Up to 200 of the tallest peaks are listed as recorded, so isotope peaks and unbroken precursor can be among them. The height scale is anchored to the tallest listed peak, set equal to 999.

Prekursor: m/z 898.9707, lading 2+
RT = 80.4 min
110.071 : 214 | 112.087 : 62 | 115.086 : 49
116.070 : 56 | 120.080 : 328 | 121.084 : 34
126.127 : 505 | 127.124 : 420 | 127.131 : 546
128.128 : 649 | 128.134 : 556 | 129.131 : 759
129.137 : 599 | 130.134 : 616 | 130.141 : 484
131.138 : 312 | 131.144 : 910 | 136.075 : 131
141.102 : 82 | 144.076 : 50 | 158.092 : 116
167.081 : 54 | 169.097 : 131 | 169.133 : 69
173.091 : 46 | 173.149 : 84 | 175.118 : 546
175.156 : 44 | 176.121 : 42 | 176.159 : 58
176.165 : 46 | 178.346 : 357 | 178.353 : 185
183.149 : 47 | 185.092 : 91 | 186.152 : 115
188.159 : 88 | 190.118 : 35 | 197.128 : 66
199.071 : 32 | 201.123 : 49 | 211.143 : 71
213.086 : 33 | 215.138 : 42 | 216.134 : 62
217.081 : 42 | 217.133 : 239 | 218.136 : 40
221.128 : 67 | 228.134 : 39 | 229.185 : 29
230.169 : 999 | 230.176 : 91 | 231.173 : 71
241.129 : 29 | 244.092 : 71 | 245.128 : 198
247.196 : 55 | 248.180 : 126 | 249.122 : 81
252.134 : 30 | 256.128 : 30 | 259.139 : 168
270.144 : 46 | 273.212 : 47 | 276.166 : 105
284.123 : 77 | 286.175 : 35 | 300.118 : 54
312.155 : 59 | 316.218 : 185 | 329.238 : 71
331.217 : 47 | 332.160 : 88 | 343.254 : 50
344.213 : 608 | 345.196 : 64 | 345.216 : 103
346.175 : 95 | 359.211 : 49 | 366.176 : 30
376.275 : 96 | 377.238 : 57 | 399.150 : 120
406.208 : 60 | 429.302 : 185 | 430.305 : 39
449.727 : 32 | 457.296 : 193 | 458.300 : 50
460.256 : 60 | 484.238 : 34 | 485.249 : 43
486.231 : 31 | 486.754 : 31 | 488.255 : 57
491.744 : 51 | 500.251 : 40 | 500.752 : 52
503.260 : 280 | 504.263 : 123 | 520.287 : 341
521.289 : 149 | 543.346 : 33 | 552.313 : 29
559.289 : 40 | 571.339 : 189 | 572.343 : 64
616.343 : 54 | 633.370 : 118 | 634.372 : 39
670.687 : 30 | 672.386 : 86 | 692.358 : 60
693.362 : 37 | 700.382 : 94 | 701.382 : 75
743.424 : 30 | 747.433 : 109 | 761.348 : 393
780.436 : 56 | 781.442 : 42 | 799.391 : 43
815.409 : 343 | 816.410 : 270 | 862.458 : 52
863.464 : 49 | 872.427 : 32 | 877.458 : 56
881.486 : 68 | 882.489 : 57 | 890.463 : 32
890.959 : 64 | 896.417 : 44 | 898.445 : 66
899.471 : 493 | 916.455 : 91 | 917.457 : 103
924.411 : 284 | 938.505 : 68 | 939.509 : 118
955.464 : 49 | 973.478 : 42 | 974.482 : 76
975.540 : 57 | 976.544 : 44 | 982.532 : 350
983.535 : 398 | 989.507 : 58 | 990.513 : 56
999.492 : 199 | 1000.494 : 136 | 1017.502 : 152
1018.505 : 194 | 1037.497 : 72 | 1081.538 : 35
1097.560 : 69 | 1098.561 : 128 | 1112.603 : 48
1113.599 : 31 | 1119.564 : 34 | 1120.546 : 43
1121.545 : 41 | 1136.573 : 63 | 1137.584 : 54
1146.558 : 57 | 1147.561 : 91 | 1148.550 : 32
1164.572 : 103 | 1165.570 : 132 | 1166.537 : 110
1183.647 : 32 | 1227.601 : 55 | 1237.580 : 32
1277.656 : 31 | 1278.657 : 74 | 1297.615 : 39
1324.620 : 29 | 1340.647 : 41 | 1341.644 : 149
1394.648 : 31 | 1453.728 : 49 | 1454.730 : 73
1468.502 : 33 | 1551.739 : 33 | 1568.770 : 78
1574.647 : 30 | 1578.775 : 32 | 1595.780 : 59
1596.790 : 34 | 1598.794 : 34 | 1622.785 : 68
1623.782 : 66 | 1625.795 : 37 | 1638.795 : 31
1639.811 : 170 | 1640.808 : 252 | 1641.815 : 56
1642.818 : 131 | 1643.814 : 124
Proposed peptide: (+229.16)-NLNEDTTFLPFTR (confidence 0.99)
Formula: C78[13C]4H126N19[15N]O25
Theoretical neutral mass: 1795.9308 Da
Precursor error: -2.2 ppm
Intensity explained: 61%
Protein's organism: Mus musculus
Observed mass: 1795.927 Da
Matched peaks:
y1	175.118
y2	276.166
y4	520.287
y5	633.370
y6	780.436
y7	881.486
y8	982.532
y9	1097.560
y11	1340.647
y12	1453.728
b1	344.213
b2	457.296
b3	571.339
b4	700.382
b5	815.409
b6	916.455
b7	1017.502
b8	1164.572
b9	1277.656
y1-NH3	158.092
y2-NH3	259.139
y3-NH3	406.208
y4-NH3	503.260
y5-NH3	616.343
b7-H2O	999.492
b8-H2O	1146.558
a1	316.218
a2	429.302
a3	543.346
a4	672.386
a7	989.507
a8	1136.573
precursor-NH3²⁺	890.463
int. PFT	346.175
Imm-R-NH3	112.087
Imm-F	120.080
intact tag	230.169
reporter ion	126.127
reporter ion	127.124
reporter ion	127.131
reporter ion	128.128
reporter ion	128.134
reporter ion	129.131
reporter ion	129.137
reporter ion	130.134
reporter ion	130.141
reporter ion	131.138
reporter ion	131.144
Imm-F 13C	121.084
y1 13C	176.121
intact tag 13C	231.173
b1 13C	345.216
a2 13C	430.305
b2 13C	458.300
y4-NH3 13C	504.263
y4 13C	521.289
b3 13C	572.343
y5 13C	634.372
b4 13C	701.382
y6 13C	781.442
b5 13C	816.410
y7 13C	882.489
precursor-NH3²⁺ 13C	890.959
b6 13C	917.457
y8 13C	983.535
a7 13C	990.513
b7-H2O 13C	1000.494
b7 13C	1018.505
a8 13C	1137.584
b8 13C	1165.570
y12 13C	1454.730

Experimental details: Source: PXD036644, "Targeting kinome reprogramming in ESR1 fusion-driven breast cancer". The study's record names Homo sapiens and Mus musculus. The sample: material: patient-derived xenograft tumor; clinical group: ER-positive breast cancer; fraction: 04. Digestion: trypsin. MS/MS on LTQ Orbitrap, fragmentation by HCD.